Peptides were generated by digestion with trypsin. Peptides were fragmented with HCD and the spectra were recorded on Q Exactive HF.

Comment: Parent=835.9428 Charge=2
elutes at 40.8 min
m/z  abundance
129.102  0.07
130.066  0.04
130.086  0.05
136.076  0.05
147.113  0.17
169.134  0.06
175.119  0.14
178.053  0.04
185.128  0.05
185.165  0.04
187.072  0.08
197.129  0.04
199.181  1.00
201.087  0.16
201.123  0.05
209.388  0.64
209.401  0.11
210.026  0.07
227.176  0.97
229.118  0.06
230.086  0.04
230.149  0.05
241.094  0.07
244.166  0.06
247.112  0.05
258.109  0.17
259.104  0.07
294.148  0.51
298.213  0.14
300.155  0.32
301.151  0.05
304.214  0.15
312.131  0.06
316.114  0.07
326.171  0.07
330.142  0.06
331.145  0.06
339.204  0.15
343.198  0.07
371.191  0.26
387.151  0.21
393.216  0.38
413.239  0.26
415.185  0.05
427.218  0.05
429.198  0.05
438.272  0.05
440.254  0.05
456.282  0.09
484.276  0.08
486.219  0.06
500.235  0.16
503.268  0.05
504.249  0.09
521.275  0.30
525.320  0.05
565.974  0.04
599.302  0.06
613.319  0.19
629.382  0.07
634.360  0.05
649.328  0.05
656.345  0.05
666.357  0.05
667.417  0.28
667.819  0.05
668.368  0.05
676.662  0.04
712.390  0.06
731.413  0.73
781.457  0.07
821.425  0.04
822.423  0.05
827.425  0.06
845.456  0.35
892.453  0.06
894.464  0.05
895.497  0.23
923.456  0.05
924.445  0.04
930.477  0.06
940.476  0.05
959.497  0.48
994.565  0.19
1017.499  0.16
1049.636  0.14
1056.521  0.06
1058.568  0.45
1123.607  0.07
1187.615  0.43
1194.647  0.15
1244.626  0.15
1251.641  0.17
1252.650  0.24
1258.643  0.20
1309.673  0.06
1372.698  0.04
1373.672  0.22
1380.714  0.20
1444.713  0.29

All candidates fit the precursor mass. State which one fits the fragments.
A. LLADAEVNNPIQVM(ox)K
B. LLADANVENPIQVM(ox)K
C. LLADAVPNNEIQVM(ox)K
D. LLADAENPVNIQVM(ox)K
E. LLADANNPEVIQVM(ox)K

Candidate A: LLADAEVNNPIQVM(ox)K. Matched b and y ion counts: 20 for A, 16 for B, 13 for C, 15 for D and 13 for E.

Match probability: 0.99
Peaks accounted for:
- 199.18: a2
- 227.18: b2
- 731.41: y6
- 294.15: y2
- 959.50: y8
- 1058.57: y9
- 1187.62: y10
- 393.22: y3
- 845.46: y7
- 300.16: internal LAD
- 521.28: y4
- 1444.71: y13
- 667.42: y6-CH4SO
- 371.19: internal LADA
- 413.24: b4
- 895.50: y8-CH4SO
- 1373.67: y12
- 387.15: internal ADAE
- 1258.64: y11
- 1380.71: y13-CH4SO
- 994.57: y9-CH4SO
- 613.32: b6
- 147.11: y1
- 258.11: internal ADA
- 201.09: internal AE
- 1194.65: y11-CH4SO
- 339.20: internal PIQ
- 298.21: b3
- 456.28: a5
- 504.25: y4-NH3
- 187.07: internal AD
- 484.28: b5
- 129.10: y1-H2O
- 316.11: internal DAE
- 781.46: y7-CH4SO
- 1123.61: y10-CH4SO
- 712.39: b7
- 827.43: p-NH3(2+)
- 1309.67: y12-CH4SO
- 229.12: internal EV
- 438.27: internal PIQV
- 415.19: internal DAEV
- 185.13: internal LA
- 940.48: b9
- 923.46: b9-NH3
- 634.36: y5
- 130.09: y1-NH3
- 230.15: y2-CH4SO
- 247.11: internal VM(ox)
- 201.12: internal EV-CO
- 503.27: y4-H2O